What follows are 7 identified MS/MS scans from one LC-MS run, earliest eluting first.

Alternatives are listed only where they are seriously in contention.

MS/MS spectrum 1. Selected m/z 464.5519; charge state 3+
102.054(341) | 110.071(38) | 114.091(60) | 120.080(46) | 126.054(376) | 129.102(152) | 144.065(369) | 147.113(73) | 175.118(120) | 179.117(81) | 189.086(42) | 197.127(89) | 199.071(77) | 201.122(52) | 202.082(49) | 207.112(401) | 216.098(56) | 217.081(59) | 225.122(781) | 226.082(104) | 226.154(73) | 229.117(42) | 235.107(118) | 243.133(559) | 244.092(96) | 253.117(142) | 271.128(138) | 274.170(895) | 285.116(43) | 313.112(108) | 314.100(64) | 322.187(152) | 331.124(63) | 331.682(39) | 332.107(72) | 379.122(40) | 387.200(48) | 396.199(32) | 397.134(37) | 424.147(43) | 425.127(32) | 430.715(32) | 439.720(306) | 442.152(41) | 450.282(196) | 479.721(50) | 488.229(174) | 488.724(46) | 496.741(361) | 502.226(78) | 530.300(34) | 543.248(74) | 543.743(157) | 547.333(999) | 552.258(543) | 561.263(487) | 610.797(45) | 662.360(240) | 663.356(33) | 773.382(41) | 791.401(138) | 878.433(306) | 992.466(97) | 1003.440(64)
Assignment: [Acetyl]-EVENSEDPKFR (99%)
Monoisotopic mass: 1390.6365 Da
Explained intensity: 71%
Measured neutral mass: 1390.634 Da
What each peak is:
102.054(341) immonium E | 110.071(38) unassigned | 114.091(60) unassigned | 120.080(46) immonium F | 126.054(376) unassigned | 129.102(152) unassigned | 144.065(369) a1 | 147.113(73) unassigned | 175.118(120) y1 | 179.117(81) unassigned | 189.086(42) int. SE-CO | 197.127(89) unassigned | 199.071(77) int. SE-H2O | 201.122(52) int. VE-CO | 202.082(49) int. NS | 207.112(401) unassigned | 216.098(56) int. EN-CO | 217.081(59) int. SE | 225.122(781) unassigned | 226.082(104) int. EN-H2O | 226.154(73) int. PK | 229.117(42) int. VE | 235.107(118) unassigned | 243.133(559) a2 | 244.092(96) int. EN | 253.117(142) b2-H2O | 271.128(138) b2 | 274.170(895) y4^2 | 285.116(43) unassigned | 313.112(108) int. ENS-H2O | 314.100(64) int. SED-H2O | 322.187(152) y2 | 331.124(63) int. ENS | 331.682(39) y5^2 | 332.107(72) int. SED | 379.122(40) unassigned | 387.200(48) y6-H2O^2 | 396.199(32) unassigned | 397.134(37) unassigned | 424.147(43) unassigned | 425.127(32) unassigned | 430.715(32) y7-H2O^2 | 439.720(306) y7^2 | 442.152(41) unassigned | 450.282(196) y3 | 479.721(50) unassigned | 488.229(174) y8-NH3^2 | 488.724(46) unassigned | 496.741(361) y8^2 | 502.226(78) unassigned | 530.300(34) unassigned | 543.248(74) unassigned | 543.743(157) unassigned | 547.333(999) y4 | 552.258(543) y9-H2O^2 | 561.263(487) y9^2 | 610.797(45) y10^2 | 662.360(240) y5 | 663.356(33) unassigned | 773.382(41) unassigned | 791.401(138) y6 | 878.433(306) y7 | 992.466(97) unassigned | 1003.440(64) unassigned

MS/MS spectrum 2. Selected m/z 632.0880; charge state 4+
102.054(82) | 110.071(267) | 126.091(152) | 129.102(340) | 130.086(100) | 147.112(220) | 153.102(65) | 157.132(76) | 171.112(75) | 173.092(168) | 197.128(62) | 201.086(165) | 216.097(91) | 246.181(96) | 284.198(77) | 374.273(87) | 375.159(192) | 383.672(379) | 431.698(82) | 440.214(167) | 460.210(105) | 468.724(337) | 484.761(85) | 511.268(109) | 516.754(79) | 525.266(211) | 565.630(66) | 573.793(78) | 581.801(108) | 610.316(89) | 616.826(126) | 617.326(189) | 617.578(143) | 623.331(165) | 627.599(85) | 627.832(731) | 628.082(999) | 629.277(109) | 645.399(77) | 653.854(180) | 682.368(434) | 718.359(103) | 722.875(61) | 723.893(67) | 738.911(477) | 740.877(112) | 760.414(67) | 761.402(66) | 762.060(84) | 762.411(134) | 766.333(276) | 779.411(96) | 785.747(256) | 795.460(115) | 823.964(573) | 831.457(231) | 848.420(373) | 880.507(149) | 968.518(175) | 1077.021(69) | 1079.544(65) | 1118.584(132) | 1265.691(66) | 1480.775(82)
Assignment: [Acetyl]-KAEEEHLGILGPQLHADVGDKVK (99%)
Monoisotopic mass: 2524.3286 Da
Explained intensity: 77%
Measured neutral mass: 2524.323 Da
What each peak is:
102.054(82) immonium E | 110.071(267) immonium H | 126.091(152) unassigned | 129.102(340) y1-H2O | 130.086(100) y1-NH3 | 147.112(220) y1 | 153.102(65) unassigned | 157.132(76) unassigned | 171.112(75) b1 | 173.092(168) int. AE-CO | 197.128(62) unassigned | 201.086(165) int. AE | 216.097(91) unassigned | 246.181(96) y2 | 284.198(77) int. LGI | 374.273(87) y3 | 375.159(192) b6-NH3^2 | 383.672(379) b6^2 | 431.698(82) b7-NH3^2 | 440.214(167) b7^2 | 460.210(105) b8-NH3^2 | 468.724(337) b8^2 | 484.761(85) y9^2 | 511.268(109) unassigned | 516.754(79) b9-NH3^2 | 525.266(211) b9^2 | 565.630(66) b15^3 | 573.793(78) unassigned | 581.801(108) b10^2 | 610.316(89) b11^2 | 616.826(126) unassigned | 617.326(189) unassigned | 617.578(143) unassigned | 623.331(165) unassigned | 627.599(85) unassigned | 627.832(731) parent-NH3^4 | 628.082(999) parent-NH3^4 M+1 | 629.277(109) b5 | 645.399(77) y6 | 653.854(180) y12^2 | 682.368(434) y13^2 | 718.359(103) unassigned | 722.875(61) b13^2 | 723.893(67) unassigned | 738.911(477) y14^2 | 740.877(112) unassigned | 760.414(67) y7 | 761.402(66) unassigned | 762.060(84) y21^3 | 762.411(134) unassigned | 766.333(276) b6 | 779.411(96) b14^2 | 785.747(256) y22^3 | 795.460(115) y15^2 | 823.964(573) y16^2 | 831.457(231) y8 | 848.420(373) unassigned | 880.507(149) y17^2 | 968.518(175) y9 | 1077.021(69) unassigned | 1079.544(65) unassigned | 1118.584(132) unassigned | 1265.691(66) unassigned | 1480.775(82) unassigned

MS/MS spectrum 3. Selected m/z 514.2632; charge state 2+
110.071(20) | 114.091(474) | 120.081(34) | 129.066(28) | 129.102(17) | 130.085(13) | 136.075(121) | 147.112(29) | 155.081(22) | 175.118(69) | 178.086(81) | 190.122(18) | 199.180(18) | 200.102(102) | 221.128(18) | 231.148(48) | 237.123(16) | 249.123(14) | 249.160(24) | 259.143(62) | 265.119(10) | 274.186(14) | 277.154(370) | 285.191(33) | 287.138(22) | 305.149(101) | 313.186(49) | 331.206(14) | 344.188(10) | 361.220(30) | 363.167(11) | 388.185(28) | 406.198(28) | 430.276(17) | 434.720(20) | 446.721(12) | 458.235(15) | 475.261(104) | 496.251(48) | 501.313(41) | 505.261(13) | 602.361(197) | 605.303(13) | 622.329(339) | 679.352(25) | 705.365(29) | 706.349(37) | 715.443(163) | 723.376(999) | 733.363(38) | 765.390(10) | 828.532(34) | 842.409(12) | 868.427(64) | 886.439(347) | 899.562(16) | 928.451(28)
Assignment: [Acetyl]-VYTFNSVR (99%)
Monoisotopic mass: 1026.5134 Da
Explained intensity: 73%
Measured neutral mass: 1026.512 Da
What each peak is:
110.071(20) unassigned | 114.091(474) a1 | 120.081(34) immonium F | 129.066(28) unassigned | 129.102(17) unassigned | 130.085(13) unassigned | 136.075(121) immonium Y | 147.112(29) unassigned | 155.081(22) unassigned | 175.118(69) y1 | 178.086(81) unassigned | 190.122(18) unassigned | 199.180(18) unassigned | 200.102(102) unassigned | 221.128(18) int. TF-CO | 231.148(48) unassigned | 237.123(16) int. YT-CO | 249.123(14) int. TF | 249.160(24) unassigned | 259.143(62) unassigned | 265.119(10) int. YT | 274.186(14) y2 | 277.154(370) a2 | 285.191(33) unassigned | 287.138(22) b2-H2O | 305.149(101) b2 | 313.186(49) unassigned | 331.206(14) unassigned | 344.188(10) y3-NH3 | 361.220(30) y3 | 363.167(11) int. TFN | 388.185(28) b3-H2O | 406.198(28) b3 | 430.276(17) unassigned | 434.720(20) y7-H2O^2 | 446.721(12) unassigned | 458.235(15) y4-NH3 | 475.261(104) y4 | 496.251(48) unassigned | 501.313(41) unassigned | 505.261(13) parent-H2O^2 | 602.361(197) unassigned | 605.303(13) y5-NH3 | 622.329(339) y5 | 679.352(25) unassigned | 705.365(29) y6-H2O | 706.349(37) y6-NH3 | 715.443(163) unassigned | 723.376(999) y6 | 733.363(38) unassigned | 765.390(10) unassigned | 828.532(34) unassigned | 842.409(12) unassigned | 868.427(64) y7-H2O | 886.439(347) y7 | 899.562(16) unassigned | 928.451(28) unassigned

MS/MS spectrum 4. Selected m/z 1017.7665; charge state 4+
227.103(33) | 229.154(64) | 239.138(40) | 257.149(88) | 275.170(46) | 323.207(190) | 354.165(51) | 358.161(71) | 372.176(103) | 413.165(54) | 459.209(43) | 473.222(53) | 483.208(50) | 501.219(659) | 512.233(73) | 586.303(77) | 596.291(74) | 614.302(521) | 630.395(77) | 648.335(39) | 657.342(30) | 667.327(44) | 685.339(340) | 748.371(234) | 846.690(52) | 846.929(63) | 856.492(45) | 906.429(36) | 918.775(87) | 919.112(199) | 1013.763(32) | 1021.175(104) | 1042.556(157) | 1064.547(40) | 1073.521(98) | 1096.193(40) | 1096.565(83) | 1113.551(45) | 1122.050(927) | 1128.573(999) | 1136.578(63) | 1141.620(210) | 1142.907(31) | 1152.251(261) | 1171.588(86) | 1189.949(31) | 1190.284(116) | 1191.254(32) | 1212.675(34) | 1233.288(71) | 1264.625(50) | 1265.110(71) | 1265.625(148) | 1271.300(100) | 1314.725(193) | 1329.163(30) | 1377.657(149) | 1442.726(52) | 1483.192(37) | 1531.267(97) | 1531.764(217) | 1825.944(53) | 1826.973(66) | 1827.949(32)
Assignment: [Acetyl]-LTDELAPPKPPLPEGEVPPPRPPPPEEKDEEFPEQK (90%)
Monoisotopic mass: 4067.0415 Da
Explained intensity: 83%
Measured neutral mass: 4067.037 Da
What each peak is:
227.103(33) int. PE | 229.154(64) a2 | 239.138(40) b2-H2O | 257.149(88) b2 | 275.170(46) y2 | 323.207(190) int. PPK | 354.165(51) b3-H2O | 358.161(71) int. DEL | 372.176(103) b3 | 413.165(54) int. PEGE | 459.209(43) int. TDEL | 473.222(53) a4 | 483.208(50) b4-H2O | 501.219(659) b4 | 512.233(73) int. PEGEV | 586.303(77) a5 | 596.291(74) b5-H2O | 614.302(521) b5 | 630.395(77) int. PPKPPL | 648.335(39) y5 | 657.342(30) a6 | 667.327(44) b6-H2O | 685.339(340) b6 | 748.371(234) y19^3 | 846.690(52) unassigned | 846.929(63) unassigned | 856.492(45) unassigned | 906.429(36) y7 | 918.775(87) y24^3 | 919.112(199) y24^3 M+1 | 1013.763(32) unassigned | 1021.175(104) y27^3 | 1042.556(157) unassigned | 1064.547(40) unassigned | 1073.521(98) y18^2 | 1096.193(40) unassigned | 1096.565(83) unassigned | 1113.551(45) y19-NH3^2 | 1122.050(927) y19^2 | 1128.573(999) y30^3 | 1136.578(63) unassigned | 1141.620(210) unassigned | 1142.907(31) unassigned | 1152.251(261) y31^3 | 1171.588(86) y20^2 | 1189.949(31) b32^3 | 1190.284(116) b32^3 M+1 | 1191.254(32) unassigned | 1212.675(34) unassigned | 1233.288(71) unassigned | 1264.625(50) y22^2 | 1265.110(71) unassigned | 1265.625(148) unassigned | 1271.300(100) y34^3 | 1314.725(193) b12 | 1329.163(30) unassigned | 1377.657(149) y24^2 | 1442.726(52) unassigned | 1483.192(37) unassigned | 1531.267(97) y27^2 | 1531.764(217) y27^2 M+1 | 1825.944(53) b17 | 1826.973(66) unassigned | 1827.949(32) unassigned

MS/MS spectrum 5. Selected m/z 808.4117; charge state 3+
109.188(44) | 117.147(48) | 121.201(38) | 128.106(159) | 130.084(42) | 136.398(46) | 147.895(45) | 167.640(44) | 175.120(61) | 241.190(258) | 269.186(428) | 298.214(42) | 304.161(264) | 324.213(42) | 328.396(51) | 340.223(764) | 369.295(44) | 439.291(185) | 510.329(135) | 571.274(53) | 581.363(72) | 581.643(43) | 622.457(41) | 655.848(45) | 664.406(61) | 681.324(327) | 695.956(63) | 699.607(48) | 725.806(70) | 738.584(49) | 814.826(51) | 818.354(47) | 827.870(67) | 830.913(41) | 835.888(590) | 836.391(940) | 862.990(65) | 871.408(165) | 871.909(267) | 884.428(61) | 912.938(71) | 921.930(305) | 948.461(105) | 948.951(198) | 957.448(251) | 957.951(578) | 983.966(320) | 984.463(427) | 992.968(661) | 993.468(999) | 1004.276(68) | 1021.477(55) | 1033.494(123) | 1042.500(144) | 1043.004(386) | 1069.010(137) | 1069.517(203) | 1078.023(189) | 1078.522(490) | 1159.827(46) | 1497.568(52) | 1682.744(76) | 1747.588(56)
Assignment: [Acetyl]-LLAVAATAPPDAPNREEVFDER (90%)
Monoisotopic mass: 2422.2129 Da
Explained intensity: 72%
Measured neutral mass: 2422.213 Da
What each peak is:
109.188(44) unassigned | 117.147(48) unassigned | 121.201(38) unassigned | 128.106(159) a1 | 130.084(42) unassigned | 136.398(46) unassigned | 147.895(45) unassigned | 167.640(44) unassigned | 175.120(61) y1 | 241.190(258) a2 | 269.186(428) b2 | 298.214(42) unassigned | 304.161(264) y2 | 324.213(42) unassigned | 328.396(51) unassigned | 340.223(764) b3 | 369.295(44) unassigned | 439.291(185) b4 | 510.329(135) b5 | 571.274(53) unassigned | 581.363(72) b6 | 581.643(43) unassigned | 622.457(41) unassigned | 655.848(45) unassigned | 664.406(61) b7-H2O | 681.324(327) y11^2 | 695.956(63) unassigned | 699.607(48) unassigned | 725.806(70) unassigned | 738.584(49) unassigned | 814.826(51) unassigned | 818.354(47) unassigned | 827.870(67) unassigned | 830.913(41) unassigned | 835.888(590) y14^2 | 836.391(940) y14^2 M+1 | 862.990(65) unassigned | 871.408(165) y15^2 | 871.909(267) y15^2 M+1 | 884.428(61) unassigned | 912.938(71) y16-H2O^2 | 921.930(305) y16^2 | 948.461(105) unassigned | 948.951(198) unassigned | 957.448(251) y17^2 | 957.951(578) unassigned | 983.966(320) y18-H2O^2 | 984.463(427) y18-NH3^2 | 992.968(661) y18^2 | 993.468(999) y18^2 M+1 | 1004.276(68) unassigned | 1021.477(55) unassigned | 1033.494(123) y19-H2O^2 | 1042.500(144) y19^2 | 1043.004(386) unassigned | 1069.010(137) y20-H2O^2 | 1069.517(203) y20-NH3^2 | 1078.023(189) y20^2 | 1078.522(490) unassigned | 1159.827(46) unassigned | 1497.568(52) unassigned | 1682.744(76) unassigned | 1747.588(56) unassigned

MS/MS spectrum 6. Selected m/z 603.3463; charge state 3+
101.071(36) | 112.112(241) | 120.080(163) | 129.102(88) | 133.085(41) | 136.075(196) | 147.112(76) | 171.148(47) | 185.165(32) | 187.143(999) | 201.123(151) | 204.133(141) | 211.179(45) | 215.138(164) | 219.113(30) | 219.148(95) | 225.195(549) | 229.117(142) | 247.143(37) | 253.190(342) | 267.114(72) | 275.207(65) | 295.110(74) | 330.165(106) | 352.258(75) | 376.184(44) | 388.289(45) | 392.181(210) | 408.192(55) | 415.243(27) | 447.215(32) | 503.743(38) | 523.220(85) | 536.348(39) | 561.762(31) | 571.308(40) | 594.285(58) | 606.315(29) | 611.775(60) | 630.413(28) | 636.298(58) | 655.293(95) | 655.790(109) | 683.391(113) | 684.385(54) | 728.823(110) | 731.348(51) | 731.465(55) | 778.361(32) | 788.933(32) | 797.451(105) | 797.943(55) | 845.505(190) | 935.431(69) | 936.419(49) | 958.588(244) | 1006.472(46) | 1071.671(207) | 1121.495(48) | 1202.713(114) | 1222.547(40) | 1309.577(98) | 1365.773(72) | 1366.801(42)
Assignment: TIDIYMLLNTEILKK (99%)
Monoisotopic mass: 1807.0165 Da
Explained intensity: 54%
Measured neutral mass: 1807.017 Da
What each peak is:
101.071(36) unassigned | 112.112(241) unassigned | 120.080(163) unassigned | 129.102(88) y1-H2O | 133.085(41) unassigned | 136.075(196) immonium Y | 147.112(76) y1 | 171.148(47) unassigned | 185.165(32) unassigned | 187.143(999) a2 | 201.123(151) int. ID-CO | 204.133(141) unassigned | 211.179(45) unassigned | 215.138(164) b2 | 219.113(30) unassigned | 219.148(95) unassigned | 225.195(549) unassigned | 229.117(142) int. ID | 247.143(37) unassigned | 253.190(342) unassigned | 267.114(72) int. YM-CO | 275.207(65) y2 | 295.110(74) int. YM | 330.165(106) b3 | 352.258(75) unassigned | 376.184(44) unassigned | 388.289(45) y3 | 392.181(210) int. DIY | 408.192(55) int. IYM | 415.243(27) unassigned | 447.215(32) unassigned | 503.743(38) unassigned | 523.220(85) int. DIYM | 536.348(39) unassigned | 561.762(31) unassigned | 571.308(40) unassigned | 594.285(58) unassigned | 606.315(29) b5 | 611.775(60) unassigned | 630.413(28) y5 | 636.298(58) unassigned | 655.293(95) unassigned | 655.790(109) unassigned | 683.391(113) y11^2 | 684.385(54) unassigned | 728.823(110) unassigned | 731.348(51) unassigned | 731.465(55) y6 | 778.361(32) unassigned | 788.933(32) y13-NH3^2 | 797.451(105) y13^2 | 797.943(55) unassigned | 845.505(190) y7 | 935.431(69) unassigned | 936.419(49) unassigned | 958.588(244) y8 | 1006.472(46) unassigned | 1071.671(207) y9 | 1121.495(48) unassigned | 1202.713(114) y10 | 1222.547(40) unassigned | 1309.577(98) unassigned | 1365.773(72) y11 | 1366.801(42) unassigned

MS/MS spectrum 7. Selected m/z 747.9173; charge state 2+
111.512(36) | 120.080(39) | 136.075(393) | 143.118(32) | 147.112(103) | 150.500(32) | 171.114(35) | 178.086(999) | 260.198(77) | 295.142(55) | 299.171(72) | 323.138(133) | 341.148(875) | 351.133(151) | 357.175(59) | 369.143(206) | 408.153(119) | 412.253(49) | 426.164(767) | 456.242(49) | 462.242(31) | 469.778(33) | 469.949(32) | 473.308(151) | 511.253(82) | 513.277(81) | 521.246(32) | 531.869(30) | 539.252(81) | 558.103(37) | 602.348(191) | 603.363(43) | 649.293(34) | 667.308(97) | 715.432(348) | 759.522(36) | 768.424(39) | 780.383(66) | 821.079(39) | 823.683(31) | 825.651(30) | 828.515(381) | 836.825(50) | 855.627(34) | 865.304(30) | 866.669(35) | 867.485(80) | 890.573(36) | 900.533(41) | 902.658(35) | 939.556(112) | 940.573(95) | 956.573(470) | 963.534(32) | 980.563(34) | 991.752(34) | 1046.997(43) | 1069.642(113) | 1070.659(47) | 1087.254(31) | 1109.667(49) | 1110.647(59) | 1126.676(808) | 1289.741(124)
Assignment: [Acetyl]-YYGLQILENVIK (99%)
Monoisotopic mass: 1493.8130 Da
Explained intensity: 79%
Measured neutral mass: 1493.820 Da
What each peak is:
111.512(36) unassigned | 120.080(39) unassigned | 136.075(393) immonium Y | 143.118(32) unassigned | 147.112(103) y1 | 150.500(32) unassigned | 171.114(35) unassigned | 178.086(999) a1 | 260.198(77) y2 | 295.142(55) unassigned | 299.171(72) int. GLQ | 323.138(133) unassigned | 341.148(875) a2 | 351.133(151) b2-H2O | 357.175(59) int. LEN | 369.143(206) b2 | 408.153(119) b3-H2O | 412.253(49) int. GLQI | 426.164(767) b3 | 456.242(49) int. LENV | 462.242(31) unassigned | 469.778(33) unassigned | 469.949(32) unassigned | 473.308(151) y4 | 511.253(82) a4 | 513.277(81) unassigned | 521.246(32) unassigned | 531.869(30) unassigned | 539.252(81) b4 | 558.103(37) unassigned | 602.348(191) y5 | 603.363(43) unassigned | 649.293(34) b5-H2O | 667.308(97) b5 | 715.432(348) y6 | 759.522(36) unassigned | 768.424(39) unassigned | 780.383(66) b6 | 821.079(39) unassigned | 823.683(31) unassigned | 825.651(30) unassigned | 828.515(381) y7 | 836.825(50) unassigned | 855.627(34) unassigned | 865.304(30) unassigned | 866.669(35) unassigned | 867.485(80) unassigned | 890.573(36) unassigned | 900.533(41) unassigned | 902.658(35) unassigned | 939.556(112) unassigned | 940.573(95) unassigned | 956.573(470) y8 | 963.534(32) unassigned | 980.563(34) unassigned | 991.752(34) unassigned | 1046.997(43) unassigned | 1069.642(113) unassigned | 1070.659(47) unassigned | 1087.254(31) unassigned | 1109.667(49) unassigned | 1110.647(59) unassigned | 1126.676(808) y10 | 1289.741(124) y11

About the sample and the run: The sample under study is from Homo sapiens. The digestion used trypsin. The spectra were recorded with HCD fragmentation.